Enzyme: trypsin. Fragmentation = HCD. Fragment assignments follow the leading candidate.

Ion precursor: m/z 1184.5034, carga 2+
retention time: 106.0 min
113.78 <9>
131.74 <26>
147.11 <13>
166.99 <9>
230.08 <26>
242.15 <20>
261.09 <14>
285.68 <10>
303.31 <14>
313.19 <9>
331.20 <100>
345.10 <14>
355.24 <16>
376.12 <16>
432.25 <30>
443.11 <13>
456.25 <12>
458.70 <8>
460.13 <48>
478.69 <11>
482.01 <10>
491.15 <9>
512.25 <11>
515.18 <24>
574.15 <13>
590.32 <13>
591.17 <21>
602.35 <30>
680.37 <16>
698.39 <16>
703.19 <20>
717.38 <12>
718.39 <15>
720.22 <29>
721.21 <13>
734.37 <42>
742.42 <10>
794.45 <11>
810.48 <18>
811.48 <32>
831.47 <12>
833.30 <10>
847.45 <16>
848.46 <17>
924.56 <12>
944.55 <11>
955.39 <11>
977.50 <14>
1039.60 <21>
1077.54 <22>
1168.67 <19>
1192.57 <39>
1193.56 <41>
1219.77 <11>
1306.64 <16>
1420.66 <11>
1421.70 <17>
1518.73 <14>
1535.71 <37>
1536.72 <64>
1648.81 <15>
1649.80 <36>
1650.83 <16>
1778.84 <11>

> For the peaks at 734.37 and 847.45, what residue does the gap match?
For a gap of 113.08, the match is leucine or isoleucine (L/I), with residue mass 113.08.

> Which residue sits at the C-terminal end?
Lysine (K).

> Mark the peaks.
{"147.11": "y1", "230.08": "b2", "261.09": "ME internal", "313.19": "y3-H2O", "331.20": "y3", "345.10": "b3", "376.12": "DME internal", "432.25": "y4", "443.11": "b4-NH3", "460.13": "b4", "491.15": "DDME internal", "574.15": "b5-NH3", "590.32": "y6", "591.17": "b5", "703.19": "b6-NH3", "720.22": "b6", "734.37": "y8", "833.30": "b7", "847.45": "y9", "1077.54": "y11", "1192.57": "y12", "1420.66": "y14", "1535.71": "y15", "1536.72": "y15 isotope", "1648.81": "y16"}

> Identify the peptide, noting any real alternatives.
#1 DNDDMEIDDLDTELGSSATPSK [0.99]